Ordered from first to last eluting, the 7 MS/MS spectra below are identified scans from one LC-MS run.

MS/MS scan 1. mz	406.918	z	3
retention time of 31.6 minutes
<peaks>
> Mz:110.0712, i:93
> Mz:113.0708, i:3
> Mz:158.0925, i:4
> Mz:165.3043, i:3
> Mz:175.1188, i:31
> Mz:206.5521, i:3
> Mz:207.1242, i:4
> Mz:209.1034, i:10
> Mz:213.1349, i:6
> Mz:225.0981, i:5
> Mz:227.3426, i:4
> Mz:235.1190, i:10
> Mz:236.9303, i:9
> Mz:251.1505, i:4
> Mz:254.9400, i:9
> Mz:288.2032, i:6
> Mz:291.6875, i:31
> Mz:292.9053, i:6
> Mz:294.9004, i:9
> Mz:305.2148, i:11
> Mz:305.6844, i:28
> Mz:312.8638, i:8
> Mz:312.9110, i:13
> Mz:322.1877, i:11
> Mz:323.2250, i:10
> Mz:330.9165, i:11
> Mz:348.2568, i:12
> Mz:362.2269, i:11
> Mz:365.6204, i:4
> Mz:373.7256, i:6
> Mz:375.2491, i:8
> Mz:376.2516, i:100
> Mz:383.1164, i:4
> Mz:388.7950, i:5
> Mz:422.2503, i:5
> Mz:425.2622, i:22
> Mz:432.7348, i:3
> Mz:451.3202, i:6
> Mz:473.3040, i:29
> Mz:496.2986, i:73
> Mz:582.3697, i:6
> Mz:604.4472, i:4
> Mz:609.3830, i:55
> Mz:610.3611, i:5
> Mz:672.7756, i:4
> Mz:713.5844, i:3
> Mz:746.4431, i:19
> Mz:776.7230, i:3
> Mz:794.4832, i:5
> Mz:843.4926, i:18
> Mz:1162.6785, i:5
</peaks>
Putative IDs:
  (tmtpro)-APHLAHLR: very strong, 99%
Formula: C49[13C]7H92N16[15N]2O12
Intensity explained: 77%
Matched peaks:
immonium H	110.0712
y1-NH3	158.0925
y1	175.1188
int. PH-CO	207.1242
int. AH	209.1034
y3(2+)	213.1349
int. PH	235.1190
int. HL	251.1505
y2	288.2032
tag ion	305.2148
b3(2+)	305.6844
int. HLA	322.1877
a1	348.2568
b4(2+)	362.2269
y6(2+)	373.7256
b1	376.2516
y7(2+)	422.2503
y3	425.2622
b2	473.3040
y4	496.2986
a3	582.3697
y5	609.3830
b3	610.3611
y6	746.4431
b5	794.4832
y7	843.4926

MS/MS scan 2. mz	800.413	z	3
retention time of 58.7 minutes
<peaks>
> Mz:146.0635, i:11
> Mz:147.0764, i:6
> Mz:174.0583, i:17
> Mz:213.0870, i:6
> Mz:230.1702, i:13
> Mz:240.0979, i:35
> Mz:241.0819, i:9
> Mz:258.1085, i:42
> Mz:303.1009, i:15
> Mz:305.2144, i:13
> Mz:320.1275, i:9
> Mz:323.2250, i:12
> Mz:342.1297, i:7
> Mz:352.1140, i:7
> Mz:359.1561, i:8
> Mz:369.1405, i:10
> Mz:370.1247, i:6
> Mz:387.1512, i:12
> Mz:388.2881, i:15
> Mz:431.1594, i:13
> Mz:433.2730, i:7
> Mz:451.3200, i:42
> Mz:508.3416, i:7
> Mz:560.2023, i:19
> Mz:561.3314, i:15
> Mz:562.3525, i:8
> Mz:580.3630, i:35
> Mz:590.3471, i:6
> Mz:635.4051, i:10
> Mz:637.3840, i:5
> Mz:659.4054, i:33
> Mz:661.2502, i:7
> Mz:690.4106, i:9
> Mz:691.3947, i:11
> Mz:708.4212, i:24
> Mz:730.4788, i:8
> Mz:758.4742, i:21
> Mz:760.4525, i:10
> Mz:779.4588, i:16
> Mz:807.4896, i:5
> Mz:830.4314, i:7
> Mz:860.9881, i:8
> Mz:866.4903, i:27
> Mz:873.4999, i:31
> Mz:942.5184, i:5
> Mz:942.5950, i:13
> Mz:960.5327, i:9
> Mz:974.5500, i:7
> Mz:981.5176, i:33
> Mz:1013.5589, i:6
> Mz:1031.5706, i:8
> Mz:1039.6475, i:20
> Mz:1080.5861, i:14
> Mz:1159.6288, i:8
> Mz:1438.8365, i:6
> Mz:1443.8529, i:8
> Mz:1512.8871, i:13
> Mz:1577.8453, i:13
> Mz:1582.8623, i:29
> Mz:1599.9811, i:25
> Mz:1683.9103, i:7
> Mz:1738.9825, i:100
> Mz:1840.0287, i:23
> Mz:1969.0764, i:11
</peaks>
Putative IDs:
  (ac)-MEQETPEK(tmtpro)VDSAQEK(tmtpro): very strong, 99%
Formula: C89[13C]14H169N21[15N]4O37S
Intensity explained: 68%
Matched peaks:
a1	146.0635
b1	174.0583
int. EQ-H2O	240.0979
int. EQ	258.1085
b2	303.1009
tag ion	305.2144
int. QET	359.1561
int. EQE-H2O	369.1405
int. EQE	387.1512
b3	431.1594
y1	451.3200
b4	560.2023
y2-H2O	562.3525
y2	580.3630
int. PEK(tmtpro)	659.4054
b5	661.2502
y3-H2O	690.4106
y3-NH3	691.3947
y3	708.4212
int. PEK(tmtpro)V	758.4742
int. TPEK(tmtpro)	760.4525
y4	779.4588
y10-H2O(2+)	860.9881
y5	866.4903
int. PEK(tmtpro)VD	873.4999
int. PEK(tmtpro)VDS	960.5327
y6	981.5176
y7	1080.5861
y8	1512.8871
y10	1738.9825
y11	1840.0287
y12	1969.0764

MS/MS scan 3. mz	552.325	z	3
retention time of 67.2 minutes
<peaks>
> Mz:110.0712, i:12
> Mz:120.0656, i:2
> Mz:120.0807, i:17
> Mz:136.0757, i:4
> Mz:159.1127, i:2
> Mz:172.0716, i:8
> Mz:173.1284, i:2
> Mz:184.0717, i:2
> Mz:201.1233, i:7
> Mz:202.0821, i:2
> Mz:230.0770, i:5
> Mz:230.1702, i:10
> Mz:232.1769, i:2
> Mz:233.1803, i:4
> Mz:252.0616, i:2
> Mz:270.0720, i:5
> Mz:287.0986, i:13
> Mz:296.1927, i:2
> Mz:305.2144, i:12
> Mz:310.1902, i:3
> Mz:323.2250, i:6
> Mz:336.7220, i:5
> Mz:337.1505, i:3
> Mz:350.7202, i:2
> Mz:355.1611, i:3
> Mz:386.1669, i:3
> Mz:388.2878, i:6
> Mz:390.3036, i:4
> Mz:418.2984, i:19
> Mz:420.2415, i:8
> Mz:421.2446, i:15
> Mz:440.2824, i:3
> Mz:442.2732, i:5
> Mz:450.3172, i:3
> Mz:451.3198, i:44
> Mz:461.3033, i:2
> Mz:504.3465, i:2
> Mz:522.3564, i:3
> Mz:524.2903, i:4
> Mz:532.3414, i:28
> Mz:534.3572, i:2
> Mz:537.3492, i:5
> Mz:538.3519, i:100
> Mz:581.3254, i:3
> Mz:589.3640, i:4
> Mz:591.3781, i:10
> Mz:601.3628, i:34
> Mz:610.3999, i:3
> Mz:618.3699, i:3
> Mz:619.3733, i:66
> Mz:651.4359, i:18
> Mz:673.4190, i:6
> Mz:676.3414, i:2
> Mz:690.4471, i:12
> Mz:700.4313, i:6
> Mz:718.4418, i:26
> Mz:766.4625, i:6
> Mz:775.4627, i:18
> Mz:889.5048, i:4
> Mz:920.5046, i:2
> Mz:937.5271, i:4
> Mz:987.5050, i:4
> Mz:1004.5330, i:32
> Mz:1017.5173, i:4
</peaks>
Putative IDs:
  (tmtpro)-LNSVGNDLSK(tmtpro): very strong, 99%
Formula: C59[13C]14H125N15[15N]4O23
Intensity explained: 75%
Protein: Integrin beta (Itgb8, A0ABK0L719)
Species: Rattus norvegicus
Matched peaks:
int. GN	172.0716
int. LS-CO	173.1284
int. NS-H2O	184.0717
int. LS	201.1233
int. NS	202.0821
int. ND	230.0770
int. GND	287.0986
tag ion	305.2144
int. VGND	386.1669
a1	390.3036
b1	418.2984
y1	451.3198
a2	504.3465
b2	532.3414
y2	538.3519
a3	591.3781
b3-H2O	601.3628
b3	619.3733
y3	651.4359
a4	690.4471
b4-H2O	700.4313
b4	718.4418
y4	766.4625
b5	775.4627
b6	889.5048
y6-NH3	920.5046
y6	937.5271
b7-NH3	987.5050
b7	1004.5330

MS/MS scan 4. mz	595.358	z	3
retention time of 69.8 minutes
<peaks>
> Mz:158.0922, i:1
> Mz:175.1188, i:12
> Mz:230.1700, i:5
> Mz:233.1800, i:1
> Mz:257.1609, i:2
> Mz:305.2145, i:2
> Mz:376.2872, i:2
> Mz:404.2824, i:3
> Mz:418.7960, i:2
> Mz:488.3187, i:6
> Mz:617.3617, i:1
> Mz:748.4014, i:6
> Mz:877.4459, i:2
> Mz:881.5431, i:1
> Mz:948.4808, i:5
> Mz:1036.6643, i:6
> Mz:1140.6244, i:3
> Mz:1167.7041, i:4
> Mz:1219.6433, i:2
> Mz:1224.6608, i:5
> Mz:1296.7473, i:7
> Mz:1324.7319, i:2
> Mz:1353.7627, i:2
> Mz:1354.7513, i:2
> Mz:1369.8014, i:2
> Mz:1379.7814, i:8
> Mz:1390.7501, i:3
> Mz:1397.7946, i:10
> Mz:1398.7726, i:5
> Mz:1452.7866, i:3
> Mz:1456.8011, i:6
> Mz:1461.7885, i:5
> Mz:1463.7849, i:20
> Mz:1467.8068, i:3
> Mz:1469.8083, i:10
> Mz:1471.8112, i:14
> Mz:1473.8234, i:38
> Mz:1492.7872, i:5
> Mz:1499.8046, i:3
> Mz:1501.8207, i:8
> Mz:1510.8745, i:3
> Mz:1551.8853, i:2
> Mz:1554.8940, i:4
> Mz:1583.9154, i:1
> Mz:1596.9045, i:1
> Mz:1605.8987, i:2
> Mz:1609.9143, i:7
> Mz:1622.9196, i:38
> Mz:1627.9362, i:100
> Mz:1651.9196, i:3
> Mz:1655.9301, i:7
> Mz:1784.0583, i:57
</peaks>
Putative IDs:
  (tmtpro)-VK(tmtpro)AEMETLVR: very strong, 99%
Formula: C66[13C]14H140N16[15N]4O22S
Intensity explained: 31%
Protein: Dihydropyrimidinase-related protein 5 (Dpysl5, Q9JHU0)
Species: Rattus norvegicus
Matched peaks:
y1-NH3	158.0922
y1	175.1188
y2-NH3	257.1609
tag ion	305.2145
a1	376.2872
b1	404.2824
b2(2+)	418.7960
y4	488.3187
y5	617.3617
y6	748.4014
y7	877.4459
y8	948.4808
b4	1036.6643
b5	1167.7041
b6	1296.7473
a7	1369.8014
b7-H2O	1379.7814
b7	1397.7946
b8	1510.8745
parent	1784.0583

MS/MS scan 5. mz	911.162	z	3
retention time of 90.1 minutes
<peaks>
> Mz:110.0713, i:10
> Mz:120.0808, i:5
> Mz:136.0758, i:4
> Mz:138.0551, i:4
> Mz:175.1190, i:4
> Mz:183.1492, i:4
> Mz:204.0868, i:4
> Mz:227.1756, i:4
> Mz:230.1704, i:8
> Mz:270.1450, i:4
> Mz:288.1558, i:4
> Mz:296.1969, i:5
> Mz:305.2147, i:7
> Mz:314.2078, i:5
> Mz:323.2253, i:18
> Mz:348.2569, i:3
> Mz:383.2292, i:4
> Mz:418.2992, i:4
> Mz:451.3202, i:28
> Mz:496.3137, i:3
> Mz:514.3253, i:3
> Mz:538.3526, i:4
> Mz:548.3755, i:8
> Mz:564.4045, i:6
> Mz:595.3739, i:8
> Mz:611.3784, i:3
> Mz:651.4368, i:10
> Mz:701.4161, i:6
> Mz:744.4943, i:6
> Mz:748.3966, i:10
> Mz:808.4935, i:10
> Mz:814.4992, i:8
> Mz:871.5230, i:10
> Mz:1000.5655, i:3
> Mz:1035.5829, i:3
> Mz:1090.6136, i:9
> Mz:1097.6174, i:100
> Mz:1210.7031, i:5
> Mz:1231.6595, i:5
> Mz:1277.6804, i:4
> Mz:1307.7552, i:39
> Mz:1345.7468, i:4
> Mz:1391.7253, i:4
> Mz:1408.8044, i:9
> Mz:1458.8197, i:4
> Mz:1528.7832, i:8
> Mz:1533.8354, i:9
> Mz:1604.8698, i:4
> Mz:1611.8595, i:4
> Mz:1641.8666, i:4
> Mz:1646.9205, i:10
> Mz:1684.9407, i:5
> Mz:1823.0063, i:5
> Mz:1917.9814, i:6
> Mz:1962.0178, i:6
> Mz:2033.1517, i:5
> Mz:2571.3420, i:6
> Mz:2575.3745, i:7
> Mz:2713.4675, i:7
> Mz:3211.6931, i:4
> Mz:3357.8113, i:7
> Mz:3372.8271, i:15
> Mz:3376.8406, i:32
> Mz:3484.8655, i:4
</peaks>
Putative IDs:
  (tmtpro)-QFQVIDNQNHLFELSYK(tmtpro): very strong, 98%
Formula: C113[13C]14H193N27[15N]4O35
Intensity explained: 19%
Protein: Rap guanine nucleotide exchange factor like 1 (Rapgefl1, A0A8J8XFA0)
Species: Rattus norvegicus
Matched peaks:
immonium H	110.0713
immonium F	120.0808
immonium Y	136.0758
tag ion	305.2147
y1	451.3202
y3	701.4161
y4	814.4992
b6	1035.5829
y6	1090.6136
b8	1277.6804
b9	1391.7253
b10	1528.7832
b11	1641.8666
b13	1917.9814

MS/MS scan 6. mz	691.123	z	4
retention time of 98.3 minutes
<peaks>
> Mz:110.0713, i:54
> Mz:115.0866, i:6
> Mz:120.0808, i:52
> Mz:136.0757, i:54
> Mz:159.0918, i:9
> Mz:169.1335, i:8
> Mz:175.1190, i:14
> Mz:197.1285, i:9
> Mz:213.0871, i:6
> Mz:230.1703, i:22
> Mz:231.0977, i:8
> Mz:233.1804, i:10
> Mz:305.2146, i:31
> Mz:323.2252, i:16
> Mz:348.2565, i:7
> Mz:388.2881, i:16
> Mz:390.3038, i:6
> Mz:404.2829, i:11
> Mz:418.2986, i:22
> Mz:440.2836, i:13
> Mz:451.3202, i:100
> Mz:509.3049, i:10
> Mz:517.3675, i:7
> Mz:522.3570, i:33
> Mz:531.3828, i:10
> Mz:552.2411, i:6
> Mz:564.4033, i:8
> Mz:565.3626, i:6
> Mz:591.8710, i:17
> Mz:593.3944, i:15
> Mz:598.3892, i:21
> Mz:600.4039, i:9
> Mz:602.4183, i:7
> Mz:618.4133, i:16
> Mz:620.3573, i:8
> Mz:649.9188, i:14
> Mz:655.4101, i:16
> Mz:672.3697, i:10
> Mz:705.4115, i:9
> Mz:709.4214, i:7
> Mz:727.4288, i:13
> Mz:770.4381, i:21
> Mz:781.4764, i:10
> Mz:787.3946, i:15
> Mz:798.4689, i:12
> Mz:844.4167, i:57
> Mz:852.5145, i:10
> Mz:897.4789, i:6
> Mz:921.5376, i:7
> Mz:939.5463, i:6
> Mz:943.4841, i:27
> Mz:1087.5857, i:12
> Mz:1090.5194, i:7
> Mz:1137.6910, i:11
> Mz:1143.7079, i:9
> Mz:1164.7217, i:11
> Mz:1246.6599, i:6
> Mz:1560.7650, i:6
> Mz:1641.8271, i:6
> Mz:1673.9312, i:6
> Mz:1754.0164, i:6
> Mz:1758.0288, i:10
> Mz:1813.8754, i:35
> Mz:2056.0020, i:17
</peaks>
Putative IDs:
  (tmtpro)-LLSYASYC(cam)IEHGDLELAAK(tmtpro): very strong, 99%
Formula: C112[13C]14H199N25[15N]4O37S
Intensity explained: 43%
Protein: MICOS complex subunit MIC60 (Immt, A0A8I6A9C1)
Species: Rattus norvegicus
Matched peaks:
immonium H	110.0713
immonium Y	136.0757
tag ion	305.2146
a1	390.3038
b1	418.2986
y1	451.3202
y2	522.3570
b2	531.3828
y3	593.3944
b3-H2O	600.4039
b3	618.4133
y9-H2O(2+)	620.3573
b4	781.4764
b5	852.5145
b6-H2O	921.5376
b6	939.5463
b11	1641.8271
b13	1813.8754
b15	2056.0020

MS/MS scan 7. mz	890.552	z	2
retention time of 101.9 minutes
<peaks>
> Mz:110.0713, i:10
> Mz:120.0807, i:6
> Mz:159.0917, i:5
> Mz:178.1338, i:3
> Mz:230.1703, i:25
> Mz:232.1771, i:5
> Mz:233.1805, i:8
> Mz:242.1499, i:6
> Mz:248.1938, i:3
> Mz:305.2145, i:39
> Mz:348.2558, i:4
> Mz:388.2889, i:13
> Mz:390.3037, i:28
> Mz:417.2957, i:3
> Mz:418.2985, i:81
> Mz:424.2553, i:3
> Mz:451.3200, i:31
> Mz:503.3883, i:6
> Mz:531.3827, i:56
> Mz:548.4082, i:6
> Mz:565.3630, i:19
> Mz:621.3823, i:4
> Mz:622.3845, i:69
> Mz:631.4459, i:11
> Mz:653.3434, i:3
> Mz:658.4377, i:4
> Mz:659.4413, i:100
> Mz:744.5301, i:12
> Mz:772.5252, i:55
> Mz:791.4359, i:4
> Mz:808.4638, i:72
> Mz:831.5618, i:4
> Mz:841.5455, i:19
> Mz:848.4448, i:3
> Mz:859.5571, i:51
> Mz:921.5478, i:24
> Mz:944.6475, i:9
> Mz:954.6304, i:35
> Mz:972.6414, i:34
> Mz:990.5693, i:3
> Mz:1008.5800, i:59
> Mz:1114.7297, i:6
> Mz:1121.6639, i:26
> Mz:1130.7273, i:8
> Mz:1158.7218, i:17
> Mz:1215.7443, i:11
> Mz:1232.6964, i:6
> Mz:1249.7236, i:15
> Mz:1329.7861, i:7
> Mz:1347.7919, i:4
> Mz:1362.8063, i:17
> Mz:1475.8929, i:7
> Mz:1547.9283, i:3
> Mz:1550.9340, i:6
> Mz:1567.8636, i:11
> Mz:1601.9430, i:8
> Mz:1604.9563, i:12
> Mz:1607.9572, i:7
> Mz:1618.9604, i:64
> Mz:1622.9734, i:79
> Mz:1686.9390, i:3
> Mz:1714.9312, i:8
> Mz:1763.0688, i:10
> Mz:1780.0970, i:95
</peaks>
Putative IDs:
  (tmtpro)-LLQISLWGNK(tmtpro): very strong, 99%
Formula: C71[13C]14H140N16[15N]4O20
Intensity explained: 76%
Protein: Damage-control phosphatase ARMT1 (Armt1, Q6AYT5)
Species: Rattus norvegicus
Matched peaks:
immonium W	159.0917
int. LQ	242.1499
tag ion	305.2145
a1	390.3037
b1	418.2985
y1	451.3200
a2	503.3883
b2	531.3827
y2	565.3630
y3	622.3845
a3	631.4459
b3	659.4413
a4	744.5301
b4	772.5252
y4-NH3	791.4359
y4	808.4638
a5	831.5618
b5-H2O	841.5455
b5	859.5571
y5	921.5478
a6	944.6475
b6-H2O	954.6304
b6	972.6414
y6-H2O	990.5693
y6	1008.5800
y7	1121.6639
a7	1130.7273
b7	1158.7218
b8	1215.7443
y8-NH3	1232.6964
y8	1249.7236
b9	1329.7861
y9	1362.8063
parent	1780.0970

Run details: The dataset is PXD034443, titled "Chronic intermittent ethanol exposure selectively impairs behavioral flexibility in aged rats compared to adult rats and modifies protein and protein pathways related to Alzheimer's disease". Sample source (organism): Rattus norvegicus. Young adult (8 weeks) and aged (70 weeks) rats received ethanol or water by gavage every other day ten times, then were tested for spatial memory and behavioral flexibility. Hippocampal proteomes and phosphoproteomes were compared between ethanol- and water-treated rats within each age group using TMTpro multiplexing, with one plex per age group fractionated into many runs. Digestion enzyme: trypsin. Measurements were performed with Q Exactive HF as the instrument.